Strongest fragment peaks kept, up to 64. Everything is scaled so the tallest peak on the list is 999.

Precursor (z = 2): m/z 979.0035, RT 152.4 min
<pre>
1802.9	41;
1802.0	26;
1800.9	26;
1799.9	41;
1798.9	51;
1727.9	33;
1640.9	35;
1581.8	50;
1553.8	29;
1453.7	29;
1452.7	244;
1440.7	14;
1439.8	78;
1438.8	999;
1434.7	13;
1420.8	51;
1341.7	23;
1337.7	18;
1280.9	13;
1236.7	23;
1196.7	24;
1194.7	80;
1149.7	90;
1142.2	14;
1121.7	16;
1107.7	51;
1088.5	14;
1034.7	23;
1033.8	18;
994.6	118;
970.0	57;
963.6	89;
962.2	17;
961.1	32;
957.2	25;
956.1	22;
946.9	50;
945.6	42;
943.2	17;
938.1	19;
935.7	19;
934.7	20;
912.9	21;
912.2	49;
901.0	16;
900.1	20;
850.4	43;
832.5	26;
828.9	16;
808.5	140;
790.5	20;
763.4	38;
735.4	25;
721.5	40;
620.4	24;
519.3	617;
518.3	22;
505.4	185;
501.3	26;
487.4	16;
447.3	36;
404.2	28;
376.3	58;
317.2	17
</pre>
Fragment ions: y2 (505.4) | y3 (620.4) | y4 (721.5) | y5 (808.5) | y6 (994.6) | y7 (1107.7) | y8 (1194.7) | y9 (1341.7) | y10 (1438.8) | y12 (1640.9) | b2 (404.2) | b3 (519.3) | b5 (763.4) | b6 (850.4) | b7 (963.6) | b8 (1149.7) | b9 (1236.7) | b10 (1337.7) | b11 (1452.7) | b12 (1581.8) | y2-H2O (487.4) | y5-H2O (790.5) | y10-H2O (1420.8) | b3-H2O (501.3) | b6-H2O (832.5) | b7-H2O (945.6) | b11-H2O (1434.7) | a5 (735.4) | parent-H2O²⁺ (970.0) | y10+i (1439.8) | b11+i (1453.7)
Proposed peptide: (tmt)-SSDPFSLWSTDEK(tmt), 99%
Calculated mass: 1955.9882 Da; Error: +2.2 ppm; Backbone bonds with an ion: 12 of 12; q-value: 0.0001; From protein: Ubiquitin carboxyl-terminal hydrolase 34 (USP34, Q70CQ2); Species: Homo sapiens; Neutral mass: 1955.992 Da; Order not shown by the fragments: none

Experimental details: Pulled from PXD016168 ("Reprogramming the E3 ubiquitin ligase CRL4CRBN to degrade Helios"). The sample material stems from Homo sapiens. Conditions of this sample: run type: fraction series; strain: Jurkat; material: cells; health: T-cell acute lymphoblastic leukemia cell line; time: 4 hours; tmt channels: vehicle (DMSO) x3, ALV1 1 µM, ALV2 1 µM; fraction: 10. The protein sample was treated with trypsin for digestion. The mass spectrometer used was Orbitrap Fusion Lumos, with CID as the fragmentation method. Fragment masses are of low resolution, good to about 0.5 m/z.